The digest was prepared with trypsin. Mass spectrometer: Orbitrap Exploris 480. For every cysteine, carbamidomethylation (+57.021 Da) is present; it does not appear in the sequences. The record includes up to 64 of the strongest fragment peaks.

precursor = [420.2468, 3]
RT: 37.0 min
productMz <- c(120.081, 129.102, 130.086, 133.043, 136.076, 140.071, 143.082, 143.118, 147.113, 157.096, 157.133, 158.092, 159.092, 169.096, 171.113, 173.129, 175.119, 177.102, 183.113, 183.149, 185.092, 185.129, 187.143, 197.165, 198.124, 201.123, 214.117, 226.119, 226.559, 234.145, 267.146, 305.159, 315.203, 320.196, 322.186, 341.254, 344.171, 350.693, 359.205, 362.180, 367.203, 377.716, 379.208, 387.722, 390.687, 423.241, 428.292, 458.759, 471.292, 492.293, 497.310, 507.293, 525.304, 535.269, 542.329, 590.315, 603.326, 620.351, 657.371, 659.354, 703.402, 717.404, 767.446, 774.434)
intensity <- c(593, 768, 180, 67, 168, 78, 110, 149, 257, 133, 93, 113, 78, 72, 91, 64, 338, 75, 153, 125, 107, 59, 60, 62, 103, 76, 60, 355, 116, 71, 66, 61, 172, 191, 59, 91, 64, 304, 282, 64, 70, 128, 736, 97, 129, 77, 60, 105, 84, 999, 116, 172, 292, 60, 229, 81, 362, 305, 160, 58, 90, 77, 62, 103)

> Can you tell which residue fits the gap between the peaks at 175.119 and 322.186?
Subtraction gives 147.067, which matches the residue mass of phenylalanine (F) (147.068).

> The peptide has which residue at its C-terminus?
Arginine, written R.

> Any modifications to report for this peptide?
No reportable modification.

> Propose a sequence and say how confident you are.
KIVSNPQLGFR (high)

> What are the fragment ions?
175.119 = y(1), 322.186 = y(2), 379.208 = y(3), 492.293 = y(4), 620.351 = y(5), 717.404 = y(6), 359.205 = y(6)(2+), 341.254 = b(3), 542.329 = b(5), 320.196 = b(6)(2+), 767.446 = b(7), 158.092 = y(1)-17, 305.159 = y(2)-17, 362.180 = y(3)-17, 603.326 = y(5)-17, 350.693 = y(6)-17(2+), 525.304 = b(5)-17, 143.118 = LG-28 internal, 171.113 = LG internal, 198.124 = PQ-28 internal, 226.119 = PQ internal, 120.081 = F immonium